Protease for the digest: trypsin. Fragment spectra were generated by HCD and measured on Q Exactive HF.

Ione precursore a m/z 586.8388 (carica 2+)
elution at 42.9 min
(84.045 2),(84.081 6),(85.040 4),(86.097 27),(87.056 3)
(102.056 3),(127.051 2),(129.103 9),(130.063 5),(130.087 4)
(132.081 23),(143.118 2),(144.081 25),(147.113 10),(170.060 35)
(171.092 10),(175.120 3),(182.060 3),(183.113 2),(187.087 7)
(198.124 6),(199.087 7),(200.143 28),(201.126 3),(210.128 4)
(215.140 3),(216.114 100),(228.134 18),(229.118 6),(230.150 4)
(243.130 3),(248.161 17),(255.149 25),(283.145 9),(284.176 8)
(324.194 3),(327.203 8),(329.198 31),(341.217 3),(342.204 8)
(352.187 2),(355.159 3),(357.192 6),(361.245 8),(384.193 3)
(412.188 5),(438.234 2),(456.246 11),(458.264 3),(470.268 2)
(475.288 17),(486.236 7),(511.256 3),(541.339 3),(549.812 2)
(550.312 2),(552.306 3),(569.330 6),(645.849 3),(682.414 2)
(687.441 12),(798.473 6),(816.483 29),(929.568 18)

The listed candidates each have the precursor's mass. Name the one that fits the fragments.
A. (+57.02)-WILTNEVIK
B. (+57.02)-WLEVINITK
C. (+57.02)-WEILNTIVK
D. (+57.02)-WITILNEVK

Select B ((+57.02)-WLEVINITK). Matches (b and y ions) = 5 for A, 9 for B, 4 for C and 4 for D.

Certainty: probable
Explained peaks: 84.05: E-H2O immonium, 84.08: K-NH3 immonium, 86.10: L/I immonium, 87.06: N immonium, 102.06: E immonium, 129.10: y1-H2O, 130.09: y1-NH3, 147.11: y1, 215.14: IT internal, 216.11: a1, 228.13: IN internal, 229.12: EV internal, 230.15: y2-H2O, 248.16: y2, 324.19: LEV-H2O internal, 327.20: VIN internal, 329.20: a2, 341.22: INI internal, 342.20: LEV internal, 357.19: b2, 361.25: y3, 456.25: EVIN internal, 458.26: y4-NH3, 475.29: y4, 486.24: b3, 687.44: y6, 798.47: y7-H2O, 816.48: y7, 929.57: y8